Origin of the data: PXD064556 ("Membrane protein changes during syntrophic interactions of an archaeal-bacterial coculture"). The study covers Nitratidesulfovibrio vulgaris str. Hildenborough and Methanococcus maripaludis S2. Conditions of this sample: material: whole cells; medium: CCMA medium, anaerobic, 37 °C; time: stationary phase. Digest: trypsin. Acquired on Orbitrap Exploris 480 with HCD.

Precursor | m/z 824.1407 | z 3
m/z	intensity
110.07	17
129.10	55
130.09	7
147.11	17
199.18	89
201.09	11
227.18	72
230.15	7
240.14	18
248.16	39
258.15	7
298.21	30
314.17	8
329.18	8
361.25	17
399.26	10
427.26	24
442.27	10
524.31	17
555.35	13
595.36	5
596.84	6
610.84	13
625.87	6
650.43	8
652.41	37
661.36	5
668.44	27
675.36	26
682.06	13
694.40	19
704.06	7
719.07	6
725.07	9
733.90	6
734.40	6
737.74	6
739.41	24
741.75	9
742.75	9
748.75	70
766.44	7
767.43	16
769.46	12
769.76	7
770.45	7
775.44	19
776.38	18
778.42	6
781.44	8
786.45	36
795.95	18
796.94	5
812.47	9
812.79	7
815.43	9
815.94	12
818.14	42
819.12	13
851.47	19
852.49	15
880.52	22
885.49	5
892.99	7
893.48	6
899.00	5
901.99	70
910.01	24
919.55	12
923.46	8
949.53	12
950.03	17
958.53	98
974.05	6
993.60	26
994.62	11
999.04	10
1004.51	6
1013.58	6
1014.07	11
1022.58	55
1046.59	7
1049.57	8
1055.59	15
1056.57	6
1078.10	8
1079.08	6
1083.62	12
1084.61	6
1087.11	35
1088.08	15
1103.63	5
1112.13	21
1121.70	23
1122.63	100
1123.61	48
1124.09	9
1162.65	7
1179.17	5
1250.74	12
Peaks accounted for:
immonium H: 110.07
y1-H2O: 129.10
y1-NH3: 130.09
y1: 147.11
a2: 199.18
AE internal: 201.09
b2: 227.18
y2-H2O: 230.15
EK-H2O internal: 240.14
y2: 248.16
EK internal: 258.15
b3: 298.21
LAE internal: 314.17
AEK internal: 329.18
y3: 361.25
a4: 399.26
b4: 427.26
LAEK internal: 442.27
y4: 524.31
b5: 555.35
b11^2+: 610.84
y10^2+: 625.87
b6-H2O: 650.43
y5: 652.41
b6: 668.44
b12^2+: 675.36
y11^2+: 694.40
y18^3+: 725.07
b13^2+: 739.41
y19^3+: 748.75
y6: 767.43
y20^3+: 786.45
b14^2+: 795.95
y13^2+: 815.94
precursor-H2O^3+: 818.14
y14^2+: 851.47
b15^2+: 852.49
y7: 880.52
y15-H2O^2+: 892.99
y15-NH3^2+: 893.48
y15^2+: 901.99
b16^2+: 910.01
y16-H2O^2+: 949.53
y16-NH3^2+: 950.03
y16^2+: 958.53
b17^2+: 974.05
y8: 993.60
y17-H2O^2+: 1013.58
y17-NH3^2+: 1014.07
y17^2+: 1022.58
b18-H2O^2+: 1046.59
b18^2+: 1055.59
y18-H2O^2+: 1078.10
b10: 1083.62
y18^2+: 1087.11
b19^2+: 1112.13
y9: 1121.70
y19^2+: 1122.63
b20^2+: 1162.65
y20^2+: 1179.17
y10: 1250.74
Sequence: LLAEKLTANEHEKLIDKYLTK - 0.99
Chemical formula: C112H188N28O34
Theoretical neutral mass: 2469.3843 Da
Precursor mass error: +6.5 ppm
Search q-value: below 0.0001
Protein's organism: Nitratidesulfovibrio vulgaris
Precursor neutral mass: 2469.400 Da
Residues the ladder does not order: N9-E10